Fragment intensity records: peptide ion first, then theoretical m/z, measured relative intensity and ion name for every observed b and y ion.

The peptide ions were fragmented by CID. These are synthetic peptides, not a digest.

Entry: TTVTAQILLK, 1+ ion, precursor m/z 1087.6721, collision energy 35
[
302.171;0.01 [b3]
373.281;0.14 [y3]
403.219;0.11 [b4]
474.256;0.14 [b5]
486.365;0.68 [y4]
602.314;0.36 [b6]
614.424;0.51 [y5]
685.461;0.39 [y6]
715.398;1.00 [b7]
786.508;0.58 [y7]
828.483;0.77 [b8]
885.577;0.27 [y8]
941.567;0.52 [b9]
986.624;0.04 [y9]
]

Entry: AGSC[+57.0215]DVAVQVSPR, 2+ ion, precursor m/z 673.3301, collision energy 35
[
216.098;0.01 [b3]
272.172;0.32 [y2]
343.203;0.01 [y6 2+]
359.204;0.84 [y3]
376.129;0.02 [b4]
378.722;0.01 [y7 2+]
428.256;0.01 [y8 2+]
458.272;0.33 [y4]
491.155;0.10 [b5]
565.785;0.07 [y10 2+]
586.331;1.00 [y5]
590.224;0.21 [b6]
609.301;0.07 [y11 2+]
637.812;0.01 [y12 2+]
661.261;0.18 [b7]
685.399;0.43 [y6]
756.436;0.79 [y7]
760.329;0.49 [b8]
855.505;0.19 [y8]
888.388;0.20 [b9]
970.532;0.18 [y9]
987.456;0.76 [b10]
1074.488;0.35 [b11]
1130.562;0.01 [y10]
1171.541;0.01 [b12]
1217.594;0.01 [y11]
1274.616;0.01 [y12]
]

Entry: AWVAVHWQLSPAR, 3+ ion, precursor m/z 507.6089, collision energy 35
[
172.108;0.01 [y3 2+]
175.119;0.04 [y1]
215.624;0.02 [y4 2+]
246.156;0.01 [y2]
258.124;0.36 [b2]
332.682;0.05 [b6 2+]
343.209;0.08 [y3]
357.192;0.13 [b3]
425.722;0.02 [b7 2+]
428.229;0.20 [b4]
429.235;0.08 [y7 2+]
430.241;0.14 [y4]
497.764;0.06 [y8 2+]
527.298;0.07 [b5]
543.325;0.08 [y5]
546.293;0.11 [b9 2+]
547.299;0.17 [y9 2+]
582.817;0.26 [y10 2+]
632.352;1.00 [y11 2+]
638.335;0.03 [b11 2+]
664.357;0.02 [b6]
671.383;0.02 [y6]
725.391;0.04 [y12 2+]
850.436;0.01 [b7]
857.463;0.01 [y7]
978.494;0.01 [b8]
994.522;0.01 [y8]
1091.578;0.01 [b9]
]

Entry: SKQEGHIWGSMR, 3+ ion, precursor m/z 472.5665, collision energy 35
[
172.600;0.01 [b3 2+]
175.119;0.05 [y1]
197.099;0.01 [y3 2+]
216.134;0.20 [b2]
237.121;0.01 [b4 2+]
265.632;0.01 [b5 2+]
306.159;0.02 [y2]
318.650;0.03 [y5 2+]
334.162;0.24 [b6 2+]
344.193;0.07 [b3]
375.192;0.19 [y6 2+]
390.704;0.28 [b7 2+]
393.191;0.07 [y3]
443.721;0.15 [y7 2+]
450.213;0.56 [y4]
473.235;0.01 [b4]
483.743;0.05 [b8 2+]
512.254;0.03 [b9 2+]
530.257;0.04 [b5]
536.753;0.15 [y9 2+]
555.770;0.04 [b10 2+]
600.783;0.66 [y10 2+]
621.290;0.03 [b11 2+]
636.292;1.00 [y5]
664.830;0.02 [y11 2+]
667.316;0.44 [b6]
749.376;0.19 [y6]
780.400;0.06 [b7]
886.435;0.01 [y7]
943.457;0.01 [y8]
966.479;0.01 [b8]
1023.501;0.01 [b9]
1110.533;0.01 [b10]
]

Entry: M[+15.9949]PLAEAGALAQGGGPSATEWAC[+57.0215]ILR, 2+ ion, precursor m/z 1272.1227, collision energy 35
[
358.180;0.01 [b3]
429.217;0.02 [b4]
558.259;0.08 [b5]
561.318;0.10 [y4]
629.296;0.08 [b6]
632.355;0.10 [y5]
680.838;0.01 [y12 2+]
686.318;0.03 [b7]
709.348;0.03 [y13 2+]
757.355;0.18 [b8]
801.888;0.01 [y15 2+]
818.434;0.24 [y6]
837.407;0.01 [y16 2+]
870.439;0.24 [b9]
929.467;0.04 [y18 2+]
941.476;0.27 [b10]
947.477;0.14 [y7]
957.978;0.04 [y19 2+]
993.497;0.08 [y20 2+]
1048.524;0.32 [y8]
1058.018;0.02 [y21 2+]
1069.535;0.29 [b11]
1093.537;0.14 [y22 2+]
1119.562;0.18 [y9]
1126.556;0.18 [b12]
1150.079;0.04 [y23 2+]
1183.578;0.14 [b13]
1198.605;0.06 [y24 2+]
1206.594;0.06 [y10]
1240.599;0.52 [b14]
1303.646;0.36 [y11]
1337.652;0.02 [b15]
1360.668;0.31 [y12]
1417.689;0.30 [y13]
1474.711;1.00 [y14]
1495.721;0.08 [b17]
1596.769;0.04 [b18]
1602.769;0.47 [y15]
1673.806;0.72 [y16]
1725.811;0.11 [b19]
1786.891;0.31 [y17]
1857.928;0.06 [y18]
1911.891;0.04 [b20]
1914.949;0.27 [y19]
1982.928;0.08 [b21]
1985.986;0.10 [y20]
]

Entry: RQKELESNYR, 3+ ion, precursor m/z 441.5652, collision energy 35
[
143.087;0.01 [b2 2+]
175.119;0.05 [y1]
207.135;0.01 [b3 2+]
270.132;0.01 [y4 2+]
271.656;0.16 [b4 2+]
285.167;0.16 [b2]
328.198;0.21 [b5 2+]
334.654;0.01 [y5 2+]
338.182;0.13 [y2]
391.196;0.06 [y6 2+]
392.719;0.15 [b6 2+]
413.262;0.30 [b3]
452.225;0.15 [y3]
455.717;0.01 [y7 2+]
493.257;0.03 [b8 2+]
519.764;0.02 [y8 2+]
539.257;1.00 [y4]
542.305;0.21 [b4]
574.788;0.02 [b9 2+]
583.794;0.03 [y9 2+]
655.389;0.05 [b5]
668.300;0.49 [y5]
781.384;0.15 [y6]
784.431;0.01 [b6]
871.463;0.01 [b7]
910.427;0.02 [y7]
985.506;0.01 [b8]
1038.521;0.01 [y8]
1166.580;0.01 [y9]
]

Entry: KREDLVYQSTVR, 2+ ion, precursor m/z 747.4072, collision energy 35
[
274.187;0.02 [y2]
285.203;0.06 [b2]
371.216;0.02 [b6 2+]
375.235;0.02 [y3]
377.198;0.01 [y6 2+]
414.246;0.05 [b3]
462.267;0.06 [y4]
483.274;0.02 [y8 2+]
529.273;0.63 [b4]
560.293;0.01 [b9 2+]
590.326;0.08 [y5]
605.309;0.04 [y10 2+]
610.817;0.02 [b10 2+]
642.357;0.08 [b5]
660.351;0.04 [b11 2+]
683.360;0.54 [y11 2+]
741.425;0.08 [b6]
753.389;0.11 [y6]
852.457;0.18 [y7]
904.489;0.06 [b7]
965.541;1.00 [y8]
1032.547;0.08 [b8]
1080.568;0.15 [y9]
1119.579;0.02 [b9]
1209.611;0.28 [y10]
1220.627;0.03 [b10]
1319.695;0.12 [b11]
]

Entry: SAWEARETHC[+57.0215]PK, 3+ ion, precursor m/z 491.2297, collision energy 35
[
147.113;0.01 [y1]
159.076;0.06 [b2]
244.166;0.01 [y2]
271.131;0.01 [y4 2+]
321.655;0.03 [y5 2+]
345.156;0.01 [b3]
351.172;0.01 [b6 2+]
386.176;0.01 [y6 2+]
404.196;0.01 [y3]
415.693;0.01 [b7 2+]
464.227;0.01 [y7 2+]
466.217;0.01 [b8 2+]
474.198;0.01 [b4]
499.745;0.07 [y8 2+]
534.747;0.01 [b9 2+]
541.255;0.01 [y4]
545.235;0.01 [b5]
564.267;0.18 [y9 2+]
614.762;0.01 [b10 2+]
642.303;0.01 [y5]
657.306;1.00 [y10 2+]
663.288;0.01 [b11 2+]
692.825;0.04 [y11 2+]
701.337;0.01 [b6]
771.345;0.01 [y6]
830.379;0.01 [b7]
927.447;0.01 [y7]
931.427;0.01 [b8]
998.484;0.01 [y8]
1068.486;0.01 [b9]
1127.526;0.01 [y9]
]